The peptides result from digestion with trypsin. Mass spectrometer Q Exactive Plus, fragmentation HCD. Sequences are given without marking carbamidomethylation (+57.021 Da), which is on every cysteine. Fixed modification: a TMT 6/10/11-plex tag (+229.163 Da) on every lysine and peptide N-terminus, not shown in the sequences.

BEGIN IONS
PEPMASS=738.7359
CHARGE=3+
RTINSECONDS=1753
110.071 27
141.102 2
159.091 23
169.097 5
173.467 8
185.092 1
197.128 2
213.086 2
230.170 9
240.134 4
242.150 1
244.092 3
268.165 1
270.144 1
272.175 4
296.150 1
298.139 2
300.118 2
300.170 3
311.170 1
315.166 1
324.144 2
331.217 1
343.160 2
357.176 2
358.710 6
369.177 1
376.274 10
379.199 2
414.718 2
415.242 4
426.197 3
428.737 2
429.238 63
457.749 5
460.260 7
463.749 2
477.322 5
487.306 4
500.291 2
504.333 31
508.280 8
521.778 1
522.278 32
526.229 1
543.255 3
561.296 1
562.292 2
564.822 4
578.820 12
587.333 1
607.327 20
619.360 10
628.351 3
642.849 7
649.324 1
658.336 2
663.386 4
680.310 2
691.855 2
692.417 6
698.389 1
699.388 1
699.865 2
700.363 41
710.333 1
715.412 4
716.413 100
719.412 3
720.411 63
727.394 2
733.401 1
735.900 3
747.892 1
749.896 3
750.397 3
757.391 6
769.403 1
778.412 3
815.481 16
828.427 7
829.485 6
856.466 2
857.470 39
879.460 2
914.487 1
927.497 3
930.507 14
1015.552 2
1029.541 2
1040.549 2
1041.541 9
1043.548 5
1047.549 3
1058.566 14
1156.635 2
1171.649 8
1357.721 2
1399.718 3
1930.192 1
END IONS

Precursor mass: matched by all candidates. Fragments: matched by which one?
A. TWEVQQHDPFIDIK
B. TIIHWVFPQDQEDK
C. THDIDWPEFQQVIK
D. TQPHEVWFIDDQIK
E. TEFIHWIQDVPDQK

E - TEFIHWIQDVPDQK. How many b and y ions does each candidate match? 2 for A, 2 for B, 2 for C, 2 for D and 25 for E.

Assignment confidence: confident
Ions assigned: y4 (716.413); b4 (720.411); b5^2+ (429.238); b9^2+ (700.363); b5 (857.470); b6^2+ (522.278); y2 (504.333); imm H (110.071); imm W (159.091); b3 (607.327); y5 (815.481); y7 (1058.566); y6 (930.507); b7^2+ (578.820); y3 (619.360); y1 (376.274); cleaved tag (230.170); y7-NH3 (1041.541); y8 (1171.649); b2 (460.260); b8^2+ (642.849); y4^2+ (358.710); a4 (692.417); b6 (1043.548); int. WI-CO (272.175); y2-NH3 (487.306); int. WIQD (543.255); int. QD (244.092); int. WI (300.170); b10^2+ 13C (750.397); b10^2+ (749.896); b9 (1399.718); y7-H2O (1040.549); int. PD (213.086); y9 (1357.721); b7 (1156.635); int. VP (197.128); int. QDV (343.160); int. HW (324.144); int. IQD (357.176); b9-NH3^2+ (691.855); a6 (1015.552); int. HW-CO (296.150); int. PD-CO (185.092); b1 (331.217); y4-NH3 (699.388); int. IQ (242.150); y10^2+ (747.892)